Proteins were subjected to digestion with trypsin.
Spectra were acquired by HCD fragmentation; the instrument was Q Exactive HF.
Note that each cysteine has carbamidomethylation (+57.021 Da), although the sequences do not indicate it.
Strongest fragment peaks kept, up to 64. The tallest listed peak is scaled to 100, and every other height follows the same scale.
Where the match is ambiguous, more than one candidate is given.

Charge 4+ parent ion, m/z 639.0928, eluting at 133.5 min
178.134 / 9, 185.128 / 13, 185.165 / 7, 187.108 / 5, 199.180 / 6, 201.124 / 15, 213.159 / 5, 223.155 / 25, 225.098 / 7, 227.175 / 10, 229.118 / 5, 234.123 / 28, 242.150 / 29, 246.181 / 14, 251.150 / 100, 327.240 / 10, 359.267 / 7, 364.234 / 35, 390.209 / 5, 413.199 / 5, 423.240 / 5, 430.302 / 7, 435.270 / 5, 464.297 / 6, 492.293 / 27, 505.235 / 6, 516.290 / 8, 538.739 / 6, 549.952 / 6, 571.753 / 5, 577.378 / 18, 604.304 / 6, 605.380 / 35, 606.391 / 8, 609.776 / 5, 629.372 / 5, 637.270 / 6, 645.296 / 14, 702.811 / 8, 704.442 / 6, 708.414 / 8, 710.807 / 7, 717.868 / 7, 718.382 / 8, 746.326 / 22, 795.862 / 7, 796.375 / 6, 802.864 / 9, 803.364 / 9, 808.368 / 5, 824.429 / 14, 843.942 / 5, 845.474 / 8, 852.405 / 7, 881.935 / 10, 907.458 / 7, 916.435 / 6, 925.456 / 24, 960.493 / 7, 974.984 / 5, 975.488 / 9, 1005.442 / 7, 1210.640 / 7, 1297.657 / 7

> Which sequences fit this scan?
LHLAGLVSDGGVHSHIDHMFALVK (99%)

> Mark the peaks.
246.181 -> y(2)+, 359.267 -> y(3)+, 430.302 -> y(4)+, 577.378 -> y(5)+, 708.414 -> y(6)+, 845.474 -> y(7)+, 423.240 -> y(7)++, 960.493 -> y(8)+, 1210.640 -> y(10)+, 1297.657 -> y(11)+, 717.868 -> y(12)++, 824.429 -> y(15)++, 549.952 -> y(15)+++, 881.935 -> y(16)++, 925.456 -> y(17)++, 974.984 -> y(18)++, 251.150 -> b(2)+, 364.234 -> b(3)+, 435.270 -> b(4)+, 492.293 -> b(5)+, 605.380 -> b(6)+, 704.442 -> b(7)+, 916.435 -> y(17)-H2O++, 223.155 -> a(2)+, 464.297 -> a(5)+, 185.128 -> internal LA, 185.165 -> internal LV-CO, 187.108 -> internal VS, 201.124 -> internal ID-CO, 213.159 -> internal LV, 225.098 -> internal HS, 229.118 -> internal ID, 242.150 -> internal LAG, 975.488 -> y(18)++ iso1

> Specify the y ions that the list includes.
y2, y3, y4, y5, y6, y7, y8, y10, y11, y12, y15, y16, y17 and y18.